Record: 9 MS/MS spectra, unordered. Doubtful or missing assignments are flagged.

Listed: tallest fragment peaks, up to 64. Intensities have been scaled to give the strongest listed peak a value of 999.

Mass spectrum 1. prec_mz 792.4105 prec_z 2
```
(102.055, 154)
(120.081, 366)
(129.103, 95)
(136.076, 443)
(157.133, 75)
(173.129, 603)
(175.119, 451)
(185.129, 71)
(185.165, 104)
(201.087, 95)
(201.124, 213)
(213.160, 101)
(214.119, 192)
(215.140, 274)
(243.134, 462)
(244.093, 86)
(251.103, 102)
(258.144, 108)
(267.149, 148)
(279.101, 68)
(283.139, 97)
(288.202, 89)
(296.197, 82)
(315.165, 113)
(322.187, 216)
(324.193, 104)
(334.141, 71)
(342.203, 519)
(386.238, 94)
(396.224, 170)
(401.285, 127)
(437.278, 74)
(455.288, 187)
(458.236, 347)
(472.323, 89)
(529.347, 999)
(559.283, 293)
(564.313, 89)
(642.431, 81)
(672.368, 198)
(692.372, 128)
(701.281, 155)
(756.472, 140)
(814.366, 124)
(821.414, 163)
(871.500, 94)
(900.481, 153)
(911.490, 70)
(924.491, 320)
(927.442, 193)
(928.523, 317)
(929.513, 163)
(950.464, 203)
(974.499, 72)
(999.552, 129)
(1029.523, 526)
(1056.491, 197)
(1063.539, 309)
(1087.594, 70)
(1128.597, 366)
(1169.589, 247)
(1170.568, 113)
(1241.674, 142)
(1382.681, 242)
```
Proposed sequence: SIGGVLEILDYM[Oxidation]EK at M+1
Probability correct: 0.99
Elemental formula: C70H115N15O24S
Calculated monoisotopic mass: 1581.7960 Da
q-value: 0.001
Organism: Bacillus subtilis
Observed mass: 1582.806 Da (M+1 peak)
Residues whose order the peaks leave open: S1-I2, D10-K14
Fragment matches: 102.055 -> immonium E | 129.103 -> y1-H2O | 136.076 -> immonium Y | 173.129 -> a2 | 201.124 -> b2 | 214.119 -> int GGV | 258.144 -> b3 | 315.165 -> b4 | 324.193 -> int VLE-H2O | 342.203 -> int VLE | 396.224 -> b5-H2O | 455.288 -> int VLEI | 701.281 -> y5 | 814.366 -> y6 | 927.442 -> y7 | 1056.491 -> y8 | 1169.589 -> y9 | 1382.681 -> y12

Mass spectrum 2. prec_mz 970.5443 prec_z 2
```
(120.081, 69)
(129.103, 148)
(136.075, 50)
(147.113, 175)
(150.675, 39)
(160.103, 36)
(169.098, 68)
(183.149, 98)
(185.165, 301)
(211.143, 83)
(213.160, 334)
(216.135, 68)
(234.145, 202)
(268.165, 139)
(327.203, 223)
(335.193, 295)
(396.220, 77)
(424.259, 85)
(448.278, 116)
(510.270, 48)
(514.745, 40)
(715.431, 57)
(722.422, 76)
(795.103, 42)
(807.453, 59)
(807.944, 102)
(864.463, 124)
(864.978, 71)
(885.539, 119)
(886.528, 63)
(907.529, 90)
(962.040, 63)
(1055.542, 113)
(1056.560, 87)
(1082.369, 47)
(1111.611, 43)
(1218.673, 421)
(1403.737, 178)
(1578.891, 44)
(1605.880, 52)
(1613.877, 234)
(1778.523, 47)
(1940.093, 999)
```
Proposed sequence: IVNPLGQPVDGLGPILTSK and a sodium ion in place of a proton (+21.982 Da), position not fixed by the fragments
Probability correct: 0.90
Organism: Bacillus subtilis
Observed mass: 1939.074 Da
Fragment matches: 129.103 -> y1-H2O | 147.113 -> y1 | 183.149 -> int PL-CO | 185.165 -> a2 | 211.143 -> int PL | 213.160 -> b2 | 216.135 -> y2-H2O | 234.145 -> y2 | 268.165 -> int PLG | 327.203 -> b3 | 335.193 -> y3 | 424.259 -> b4 | 448.278 -> y4 | 715.431 -> y7 | 722.422 -> b7 | 807.453 -> y16^2 | 864.463 -> y17^2 | 885.539 -> y9 | 962.040 -> precursor-NH3^2 | 1055.542 -> b10 | 1218.673 -> y12 | 1403.737 -> y14 | 1605.880 -> b16 | 1613.877 -> y16 | 1940.093 -> precursor

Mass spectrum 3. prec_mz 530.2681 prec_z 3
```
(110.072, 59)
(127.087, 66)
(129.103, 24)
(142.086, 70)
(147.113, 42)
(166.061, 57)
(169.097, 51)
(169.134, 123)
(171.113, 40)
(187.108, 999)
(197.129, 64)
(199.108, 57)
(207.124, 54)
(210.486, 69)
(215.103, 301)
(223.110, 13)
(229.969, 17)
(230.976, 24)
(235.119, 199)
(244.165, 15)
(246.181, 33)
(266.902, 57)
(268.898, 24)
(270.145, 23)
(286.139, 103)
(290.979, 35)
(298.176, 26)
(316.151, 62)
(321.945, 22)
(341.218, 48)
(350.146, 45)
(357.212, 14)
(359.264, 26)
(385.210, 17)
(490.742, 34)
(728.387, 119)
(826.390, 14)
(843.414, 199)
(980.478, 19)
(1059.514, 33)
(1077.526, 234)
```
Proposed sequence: DVTPVPHN[+0.9840]GC[+71.0371]RPPK
Probability correct: 0.90
Organism: Bacillus subtilis
Observed mass: 1587.782 Da
Fragment matches: 110.072 -> immonium H | 129.103 -> y1-H2O | 147.113 -> y1 | 169.134 -> int PV-CO | 171.113 -> y3^2 | 187.108 -> a2 | 197.129 -> int PV | 199.108 -> int TP | 207.124 -> int PH-CO | 215.103 -> b2 | 235.119 -> int PH | 244.165 -> y2 | 298.176 -> int VTP | 316.151 -> b3 | 341.218 -> y3 | 350.146 -> int PHN[+0.9840] | 490.742 -> y8^2 | 728.387 -> y6 | 826.390 -> y7-NH3 | 843.414 -> y7 | 980.478 -> y8 | 1077.526 -> y9

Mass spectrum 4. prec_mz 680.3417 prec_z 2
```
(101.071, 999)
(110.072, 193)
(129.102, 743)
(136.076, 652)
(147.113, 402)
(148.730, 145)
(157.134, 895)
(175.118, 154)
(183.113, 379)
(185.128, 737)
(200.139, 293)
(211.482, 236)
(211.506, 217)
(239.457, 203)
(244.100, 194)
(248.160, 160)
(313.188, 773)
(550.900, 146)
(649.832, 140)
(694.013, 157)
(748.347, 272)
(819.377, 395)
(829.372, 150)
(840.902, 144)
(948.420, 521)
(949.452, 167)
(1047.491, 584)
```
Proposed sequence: not identified
Observed mass: 1358.669 Da

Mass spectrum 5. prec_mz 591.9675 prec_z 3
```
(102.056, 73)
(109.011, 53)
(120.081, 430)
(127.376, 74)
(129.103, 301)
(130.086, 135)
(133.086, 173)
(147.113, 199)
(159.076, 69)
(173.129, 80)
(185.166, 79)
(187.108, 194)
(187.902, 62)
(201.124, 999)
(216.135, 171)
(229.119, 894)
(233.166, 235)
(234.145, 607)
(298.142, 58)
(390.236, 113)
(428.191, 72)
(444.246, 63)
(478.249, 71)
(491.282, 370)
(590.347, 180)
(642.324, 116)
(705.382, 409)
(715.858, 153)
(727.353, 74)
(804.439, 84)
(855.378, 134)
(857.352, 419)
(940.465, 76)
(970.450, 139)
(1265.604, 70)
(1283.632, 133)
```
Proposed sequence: VEIFSAGEIVDVTGVSK + an aluminium ion in place of three protons (+23.958 Da) (site open)
Probability correct: 0.90
Organism: Bacillus subtilis
Observed mass: 1772.881 Da
Fragment matches: 102.056 -> immonium E | 120.081 -> immonium F | 129.103 -> y1-H2O | 130.086 -> y1-NH3 | 147.113 -> y1 | 159.076 -> int SA | 187.108 -> y4-NH3^2 | 201.124 -> a2 | 216.135 -> y2-H2O | 229.119 -> b2 | 234.145 -> y2 | 390.236 -> y4 | 491.282 -> y5 | 590.347 -> y6 | 705.382 -> y7 | 804.439 -> y8 | 857.352 -> b8 | 970.450 -> b9 | 1265.604 -> b12-H2O | 1283.632 -> b12

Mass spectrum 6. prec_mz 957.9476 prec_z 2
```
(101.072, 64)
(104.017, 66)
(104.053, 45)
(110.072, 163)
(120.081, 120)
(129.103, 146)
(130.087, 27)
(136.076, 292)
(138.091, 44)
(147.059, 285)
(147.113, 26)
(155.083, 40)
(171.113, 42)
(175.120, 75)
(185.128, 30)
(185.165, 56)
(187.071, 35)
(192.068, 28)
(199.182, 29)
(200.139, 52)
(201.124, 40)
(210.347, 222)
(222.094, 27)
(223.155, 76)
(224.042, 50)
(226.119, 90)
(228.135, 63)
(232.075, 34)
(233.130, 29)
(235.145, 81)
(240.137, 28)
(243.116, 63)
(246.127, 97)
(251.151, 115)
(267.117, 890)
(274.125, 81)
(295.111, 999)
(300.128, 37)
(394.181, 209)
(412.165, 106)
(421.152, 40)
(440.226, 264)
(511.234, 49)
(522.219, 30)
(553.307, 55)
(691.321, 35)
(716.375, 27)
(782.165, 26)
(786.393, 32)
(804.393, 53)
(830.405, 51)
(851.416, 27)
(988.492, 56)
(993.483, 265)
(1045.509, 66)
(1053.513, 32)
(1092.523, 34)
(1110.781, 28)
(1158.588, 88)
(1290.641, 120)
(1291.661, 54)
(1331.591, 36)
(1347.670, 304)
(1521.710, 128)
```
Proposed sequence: MYVC[+71.0371]GPTVYNYIHIGN
Probability correct: 0.90
Organism: Bacillus subtilis
Observed mass: 1913.881 Da
Fragment matches: 104.053 -> immonium M | 110.072 -> immonium H | 136.076 -> immonium Y | 155.083 -> int GP | 171.113 -> int IG | 201.124 -> int TV | 223.155 -> int IH-CO | 232.075 -> int C[+71.0371]G | 246.127 -> int VC[+71.0371]-CO | 251.151 -> int IH | 267.117 -> a2 | 274.125 -> int VC[+71.0371] | 295.111 -> b2 | 394.181 -> b3 | 440.226 -> y4 | 553.307 -> y5 | 716.375 -> y6 | 830.405 -> y7 | 993.483 -> y8 | 1290.641 -> y11 | 1347.670 -> y12 | 1521.710 -> y13

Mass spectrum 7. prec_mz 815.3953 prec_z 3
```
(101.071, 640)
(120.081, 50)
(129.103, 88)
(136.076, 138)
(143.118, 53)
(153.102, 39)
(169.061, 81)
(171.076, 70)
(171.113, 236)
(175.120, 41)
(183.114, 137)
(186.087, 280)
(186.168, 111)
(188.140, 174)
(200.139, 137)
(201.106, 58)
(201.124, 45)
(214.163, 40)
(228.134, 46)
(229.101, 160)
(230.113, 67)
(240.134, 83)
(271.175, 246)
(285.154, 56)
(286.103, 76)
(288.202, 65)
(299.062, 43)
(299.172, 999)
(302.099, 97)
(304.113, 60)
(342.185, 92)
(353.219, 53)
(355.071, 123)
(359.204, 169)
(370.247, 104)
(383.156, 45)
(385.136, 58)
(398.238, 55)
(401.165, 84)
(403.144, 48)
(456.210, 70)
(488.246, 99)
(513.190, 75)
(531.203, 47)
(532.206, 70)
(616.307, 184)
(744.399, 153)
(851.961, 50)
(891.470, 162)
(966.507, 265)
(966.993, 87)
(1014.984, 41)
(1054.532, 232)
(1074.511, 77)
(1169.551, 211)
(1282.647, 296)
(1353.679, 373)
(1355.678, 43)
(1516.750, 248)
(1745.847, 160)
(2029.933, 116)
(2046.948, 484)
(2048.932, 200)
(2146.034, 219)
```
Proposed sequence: LGQVN[Deamidated]GETQYALDYFKQESPR
Probability correct: 0.95
Elemental formula: C108H162N28O37
Calculated monoisotopic mass: 2443.1656 Da
Organism: Bacillus subtilis
Observed mass: 2443.164 Da
Residues whose order the peaks leave open: L1-G2, N5-E7, T8-Q9, S19-P20
Fragment matches: 101.071 -> immonium Q | 120.081 -> immonium F | 136.076 -> immonium Y | 143.118 -> a2 | 153.102 -> b2-H2O | 171.113 -> b2 | 175.120 -> y1 | 186.087 -> int GQ | 200.139 -> int QV-CO | 228.134 -> int QV | 230.113 -> int TQ | 271.175 -> a3 | 285.154 -> int GQV | 299.172 -> b3 | 302.099 -> int N[Deamidated]GE | 359.204 -> y3 | 370.247 -> a4 | 398.238 -> b4 | 401.165 -> int VN[Deamidated]GE | 403.144 -> int N[Deamidated]GET | 488.246 -> y4 | 616.307 -> y5 | 744.399 -> y6 | 891.470 -> y7 | 1054.532 -> y8 | 1169.551 -> y9 | 1282.647 -> y10 | 1353.679 -> y11 | 1516.750 -> y12 | 1745.847 -> y14 | 2029.933 -> y17-NH3 | 2046.948 -> y17 | 2146.034 -> y18

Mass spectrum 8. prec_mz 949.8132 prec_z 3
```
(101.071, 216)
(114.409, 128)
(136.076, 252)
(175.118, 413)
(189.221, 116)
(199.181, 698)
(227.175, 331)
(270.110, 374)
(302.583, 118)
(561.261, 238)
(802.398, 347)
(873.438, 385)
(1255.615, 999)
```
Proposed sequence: IIQTYQDEN[Deamidated]GKLSVPGDIAAAVAEADR at M+2
Probability correct: 0.50
Runners-up: other (prob. 0.50)
Observed mass: 2846.418 Da (M+2 peak)
Fragment matches: 101.071 -> immonium Q | 136.076 -> immonium Y | 175.118 -> y1 | 199.181 -> a2 | 227.175 -> b2 | 270.110 -> int PGD | 561.261 -> y5 | 802.398 -> y8 | 873.438 -> y9 | 1255.615 -> y13

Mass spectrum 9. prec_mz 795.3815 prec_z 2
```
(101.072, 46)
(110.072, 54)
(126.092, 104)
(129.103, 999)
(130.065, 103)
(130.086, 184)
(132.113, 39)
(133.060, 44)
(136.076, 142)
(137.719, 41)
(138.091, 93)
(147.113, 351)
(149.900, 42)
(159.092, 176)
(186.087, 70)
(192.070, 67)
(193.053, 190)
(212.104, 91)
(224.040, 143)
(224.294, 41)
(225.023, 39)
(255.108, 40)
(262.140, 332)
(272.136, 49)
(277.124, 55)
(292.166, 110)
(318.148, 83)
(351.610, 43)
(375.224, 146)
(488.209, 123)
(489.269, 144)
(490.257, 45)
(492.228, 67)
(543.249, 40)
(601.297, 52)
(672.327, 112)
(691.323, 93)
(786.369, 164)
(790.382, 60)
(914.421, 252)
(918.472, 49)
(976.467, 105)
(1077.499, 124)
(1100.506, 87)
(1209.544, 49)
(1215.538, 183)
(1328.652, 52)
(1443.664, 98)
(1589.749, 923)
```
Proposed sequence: DRSEIANQWN[Deamidated]LDK
Probability correct: 0.98
Elemental formula: C67H104N20O25
Calculated monoisotopic mass: 1588.7481 Da
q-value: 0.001
Organism: Bacillus subtilis
Observed mass: 1588.748 Da
Residues whose order the peaks leave open: D1-R2, S3-E4
Fragment matches: 101.072 -> immonium Q | 129.103 -> y1-H2O | 130.086 -> y1-NH3 | 147.113 -> y1 | 159.092 -> immonium W | 255.108 -> b2-NH3 | 262.140 -> y2 | 272.136 -> b2 | 375.224 -> y3 | 488.209 -> b4 | 490.257 -> y4 | 601.297 -> b5 | 672.327 -> b6 | 786.369 -> b7 | 914.421 -> b8 | 1100.506 -> b9 | 1215.538 -> b10 | 1443.664 -> b12 | 1589.749 -> precursor

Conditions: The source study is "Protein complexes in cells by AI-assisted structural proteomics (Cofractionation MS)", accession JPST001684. The biological source of the sample is Bacillus subtilis subsp. subtilis str. 168. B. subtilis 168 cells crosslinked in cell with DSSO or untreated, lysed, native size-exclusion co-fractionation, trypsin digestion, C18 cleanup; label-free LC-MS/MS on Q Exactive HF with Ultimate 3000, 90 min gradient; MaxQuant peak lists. Digestion was done with trypsin.